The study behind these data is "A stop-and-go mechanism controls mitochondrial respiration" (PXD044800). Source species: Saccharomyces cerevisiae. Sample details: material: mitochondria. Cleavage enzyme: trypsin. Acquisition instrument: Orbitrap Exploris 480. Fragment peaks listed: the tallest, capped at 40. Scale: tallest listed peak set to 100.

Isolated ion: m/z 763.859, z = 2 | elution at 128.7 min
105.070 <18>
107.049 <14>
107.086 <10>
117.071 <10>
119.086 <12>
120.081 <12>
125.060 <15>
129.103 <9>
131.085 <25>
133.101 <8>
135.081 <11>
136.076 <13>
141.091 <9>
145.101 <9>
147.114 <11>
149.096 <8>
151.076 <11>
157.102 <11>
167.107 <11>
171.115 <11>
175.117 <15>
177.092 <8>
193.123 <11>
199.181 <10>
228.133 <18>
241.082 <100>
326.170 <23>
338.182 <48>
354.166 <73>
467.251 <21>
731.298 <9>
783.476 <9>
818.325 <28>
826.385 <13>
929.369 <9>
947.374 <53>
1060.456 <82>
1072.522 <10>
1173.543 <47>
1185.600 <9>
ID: [Formyl]-DPIIIESYDDYR (high, 85%)
Mods: formylation on the N-terminus | Monoisotopic mass: 1525.6937 Da | Explained intensity: 62% | Cleavages seen: 8 of 11 | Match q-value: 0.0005 | Observed mass: 1525.703 Da | Residues whose order the peaks leave open: D1-P2, Y8-D10
Identified fragments:
- 136.08: imm(Y)
- 175.12: y1
- 241.08: b2
- 326.17: a3
- 338.18: y2
- 354.17: b3
- 467.25: b4
- 731.30: y5
- 818.33: y6
- 929.37: y7-H2O
- 947.37: y7
- 1060.46: y8
- 1173.54: y9